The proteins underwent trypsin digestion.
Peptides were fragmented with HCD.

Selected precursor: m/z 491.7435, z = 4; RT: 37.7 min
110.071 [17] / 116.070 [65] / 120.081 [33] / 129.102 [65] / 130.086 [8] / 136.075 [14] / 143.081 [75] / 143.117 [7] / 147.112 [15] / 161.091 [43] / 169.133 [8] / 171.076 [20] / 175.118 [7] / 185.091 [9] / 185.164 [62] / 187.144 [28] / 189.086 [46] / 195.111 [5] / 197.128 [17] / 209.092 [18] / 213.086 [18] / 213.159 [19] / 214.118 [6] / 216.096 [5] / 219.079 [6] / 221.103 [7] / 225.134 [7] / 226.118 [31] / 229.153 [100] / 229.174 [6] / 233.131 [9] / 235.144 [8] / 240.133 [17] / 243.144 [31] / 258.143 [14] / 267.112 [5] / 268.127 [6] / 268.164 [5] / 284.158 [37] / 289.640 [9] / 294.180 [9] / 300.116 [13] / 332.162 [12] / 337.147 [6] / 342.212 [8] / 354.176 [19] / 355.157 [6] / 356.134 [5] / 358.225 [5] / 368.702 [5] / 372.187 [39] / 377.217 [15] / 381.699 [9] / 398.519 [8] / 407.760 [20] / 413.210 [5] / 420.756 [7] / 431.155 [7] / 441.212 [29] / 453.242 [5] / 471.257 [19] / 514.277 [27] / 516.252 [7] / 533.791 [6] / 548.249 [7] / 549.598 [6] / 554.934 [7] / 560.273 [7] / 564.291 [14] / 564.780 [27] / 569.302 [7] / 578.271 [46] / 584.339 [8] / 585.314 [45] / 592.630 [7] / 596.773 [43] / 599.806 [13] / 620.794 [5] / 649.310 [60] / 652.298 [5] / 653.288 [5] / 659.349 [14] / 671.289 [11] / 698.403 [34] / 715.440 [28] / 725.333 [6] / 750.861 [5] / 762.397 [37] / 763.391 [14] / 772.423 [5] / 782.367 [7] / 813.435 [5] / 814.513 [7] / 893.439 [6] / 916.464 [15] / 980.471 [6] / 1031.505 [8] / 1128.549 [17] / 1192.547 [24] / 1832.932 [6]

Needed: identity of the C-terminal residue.
Lysine, symbol K.

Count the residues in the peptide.
Length: 17 residues.

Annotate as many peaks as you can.
- y1+ +K, 147.112
- y2+ +F, 294.180
- y3+ +M[+15.9949], 441.212
- y4+ +H, 578.271
- y4++, 289.640
- y5+ +A, 649.310
- y6+ +L, 762.397
- y6++, 381.699
- y7+ +M, 893.439
- y8+ +S, 980.471
- y9++ +D, 548.249
- y10+ +P, 1192.547
- y10++, 596.773
- y12++ +KE, 725.333
- y13++ +N, 782.367
- y14+++ +V, 554.934
- y15+++ +L, 592.630
- b2+ +ST, 189.086
- b7+, 772.423
- y1-H2O+, 129.102
- y1-NH3+, 130.086
- y3-CH4SO+, 377.217
- y4-CH4SO+, 514.277
- y5-CH4SO+, 585.314
- y8-CH4SO+, 916.464
- y9-CH4SO++, 516.252
- y10-CH4SO+, 1128.549
- y10-CH4SO++, 564.780
- y11-H2O++, 652.298
- b2-H2O+, 171.076
- b3-H2O+, 284.158
- a2+, 161.091
- internal-PDS, 300.116
- internal-SML, 332.162
- internal-VNK, 342.212
- internal-NKE-H2O, 354.176
- internal-NKE, 372.187
- internal-PDSM, 431.155
- internal-VNKE, 471.257
- imm(H), 110.071
- imm(F), 120.081

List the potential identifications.
STLVNKEPDSMLAHM[+15.9949]FK - 99%

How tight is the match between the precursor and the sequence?
m/z calculated: 491.7459. Resulting error: -4.8 ppm.